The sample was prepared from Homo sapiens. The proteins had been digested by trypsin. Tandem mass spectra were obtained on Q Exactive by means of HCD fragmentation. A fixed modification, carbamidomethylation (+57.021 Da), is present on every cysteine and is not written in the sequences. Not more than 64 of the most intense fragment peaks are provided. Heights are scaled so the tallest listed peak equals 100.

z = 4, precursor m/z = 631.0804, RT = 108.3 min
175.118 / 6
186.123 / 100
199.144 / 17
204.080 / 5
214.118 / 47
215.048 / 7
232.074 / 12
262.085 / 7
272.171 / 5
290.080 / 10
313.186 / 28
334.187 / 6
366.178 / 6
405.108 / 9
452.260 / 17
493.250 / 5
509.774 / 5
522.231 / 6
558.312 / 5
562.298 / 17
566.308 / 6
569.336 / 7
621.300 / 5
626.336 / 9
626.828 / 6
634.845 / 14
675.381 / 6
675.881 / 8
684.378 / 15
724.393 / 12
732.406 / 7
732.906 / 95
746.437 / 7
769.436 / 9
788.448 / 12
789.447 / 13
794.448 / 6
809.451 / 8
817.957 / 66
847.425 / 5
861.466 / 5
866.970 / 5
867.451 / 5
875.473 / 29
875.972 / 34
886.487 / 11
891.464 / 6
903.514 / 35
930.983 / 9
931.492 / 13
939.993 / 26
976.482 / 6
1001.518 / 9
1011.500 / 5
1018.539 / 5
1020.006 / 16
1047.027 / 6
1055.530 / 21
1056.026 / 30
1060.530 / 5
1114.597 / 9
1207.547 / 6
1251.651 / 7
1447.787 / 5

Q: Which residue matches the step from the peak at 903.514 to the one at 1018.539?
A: Measured gap 115.025 versus residue mass 115.027: a match to aspartate (D).

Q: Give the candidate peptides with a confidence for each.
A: NVVVACEN[+0.9840]GLPVHLDQSIFRRP
Confidence in the match: 99%

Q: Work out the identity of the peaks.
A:
y2: 272.17
y7: 903.51
y7^2: 452.26
y8: 1018.54
y8^2: 509.77
y10^2: 634.85
y11^2: 684.38
y12^2: 732.91
y13^2: 789.45
y14^2: 817.96
y15^2: 875.47
y16^2: 939.99
y17^2: 1020.01
y18^2: 1055.53
b2: 214.12
b3: 313.19
y4-NH3: 558.31
y7-NH3: 886.49
y8-NH3: 1001.52
y9-NH3: 1114.60
y10-NH3: 1251.65
y10-NH3^2: 626.34
y12-NH3: 1447.79
y12-NH3^2: 724.39
y14-NH3^2: 809.45
y16-H2O^2: 930.98
y17-NH3^2: 1011.50
a2: 186.12
int. VV: 199.14
int. AC-CO: 204.08
int. AC: 232.07
int. CE-CO: 262.09
int. CE: 290.08
int. PVH: 334.19
int. HLD: 366.18
int. CEN[+0.9840]: 405.11
int. PVHLD: 562.30
y15^2 iso1: 875.97
y16-H2O^2 iso1: 931.49
y18^2 iso1: 1056.03